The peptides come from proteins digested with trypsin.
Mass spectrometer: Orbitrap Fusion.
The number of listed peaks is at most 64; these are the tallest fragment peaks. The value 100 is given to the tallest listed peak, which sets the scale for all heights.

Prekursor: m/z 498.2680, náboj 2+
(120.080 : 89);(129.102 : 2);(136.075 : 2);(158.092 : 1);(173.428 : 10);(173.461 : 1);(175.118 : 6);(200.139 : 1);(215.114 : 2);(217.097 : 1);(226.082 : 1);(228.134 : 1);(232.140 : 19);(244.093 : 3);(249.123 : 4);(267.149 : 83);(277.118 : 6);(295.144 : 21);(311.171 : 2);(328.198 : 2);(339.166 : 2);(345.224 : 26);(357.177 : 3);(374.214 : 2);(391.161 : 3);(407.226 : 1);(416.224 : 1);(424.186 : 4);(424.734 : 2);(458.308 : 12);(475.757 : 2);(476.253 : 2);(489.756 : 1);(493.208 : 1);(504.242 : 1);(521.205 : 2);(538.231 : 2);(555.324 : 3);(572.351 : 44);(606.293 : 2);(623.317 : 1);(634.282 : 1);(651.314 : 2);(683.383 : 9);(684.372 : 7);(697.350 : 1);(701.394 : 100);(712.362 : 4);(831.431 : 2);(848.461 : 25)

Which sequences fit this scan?
* FFENIIGR (0.99)

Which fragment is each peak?
120.080 [F immonium] | 158.092 [y1-NH3] | 175.118 [y1] | 200.139 [internal-NI-CO] | 215.114 [y2-NH3] | 226.082 [internal-EN-H2O] | 228.134 [internal-NI] | 232.140 [y2] | 244.093 [internal-EN] | 249.123 [internal-FE-CO] | 267.149 [a2] | 277.118 [internal-FE] | 295.144 [b2] | 328.198 [y3-NH3] | 339.166 [internal-ENI-H2O] | 345.224 [y3] | 357.177 [internal-ENI] | 391.161 [internal-FEN] | 416.224 [y7-NH3(2+)] | 424.186 [b3] | 424.734 [y7(2+)] | 458.308 [y4] | 489.756 [prec-NH3(2+)] | 504.242 [internal-FENI] | 521.205 [b4-NH3] | 538.231 [b4] | 555.324 [y5-NH3] | 572.351 [y5] | 623.317 [a5] | 634.282 [b5-NH3] | 651.314 [b5] | 683.383 [y6-H2O] | 684.372 [y6-NH3] | 701.394 [y6] | 831.431 [y7-NH3] | 848.461 [y7]

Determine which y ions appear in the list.
y1, y2, y3, y4, y5, y6 and y7.

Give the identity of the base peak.
m/z 701.394 is assigned as y6, that is, the last 6 residues (ENIIGR), charge 1+.